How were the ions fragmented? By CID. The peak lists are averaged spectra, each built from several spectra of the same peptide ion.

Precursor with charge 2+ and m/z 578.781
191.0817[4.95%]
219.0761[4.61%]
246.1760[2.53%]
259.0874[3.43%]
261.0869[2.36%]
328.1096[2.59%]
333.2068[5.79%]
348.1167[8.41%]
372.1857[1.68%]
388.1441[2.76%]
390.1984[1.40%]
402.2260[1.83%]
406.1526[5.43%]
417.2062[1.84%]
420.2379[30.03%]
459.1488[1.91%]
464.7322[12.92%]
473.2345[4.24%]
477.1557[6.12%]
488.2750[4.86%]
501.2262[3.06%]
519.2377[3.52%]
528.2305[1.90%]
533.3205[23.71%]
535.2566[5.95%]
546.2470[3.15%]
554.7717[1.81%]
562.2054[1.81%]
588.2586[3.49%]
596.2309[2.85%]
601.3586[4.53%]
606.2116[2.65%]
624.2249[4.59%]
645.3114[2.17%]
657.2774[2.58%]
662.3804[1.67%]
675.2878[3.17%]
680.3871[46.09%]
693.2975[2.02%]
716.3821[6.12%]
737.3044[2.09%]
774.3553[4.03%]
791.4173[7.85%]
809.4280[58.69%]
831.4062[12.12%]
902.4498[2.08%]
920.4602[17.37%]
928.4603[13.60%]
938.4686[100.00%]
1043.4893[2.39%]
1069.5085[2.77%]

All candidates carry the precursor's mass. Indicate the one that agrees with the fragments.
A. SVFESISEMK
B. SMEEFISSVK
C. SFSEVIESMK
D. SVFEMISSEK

Option B.

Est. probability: 99%
Peak identities: 246.1760 is y2 | 333.2068 is y3 | 420.2379 is y4 | 533.3205 is y5 | 680.3871 is y6 | 809.4280 is y7 | 938.4686 is y8 | 1069.5085 is y9 | 535.2566 is y9++ | 219.0761 is b2 | 348.1167 is b3 | 477.1557 is b4 | 624.2249 is b5 | 737.3044 is b6 | 402.2260 is y4-H2O | 662.3804 is y6-H2O | 791.4173 is y7-H2O | 920.4602 is y8-H2O | 459.1488 is b4-H2O | 606.2116 is b5-H2O | 191.0817 is a2 | 596.2309 is a5 | 259.0874 is int EE | 261.0869 is int ME | 372.1857 is int EFI-H2O | 388.1441 is int EEF-H2O | 390.1984 is int EFI | 406.1526 is int EEF | 519.2377 is int EEFI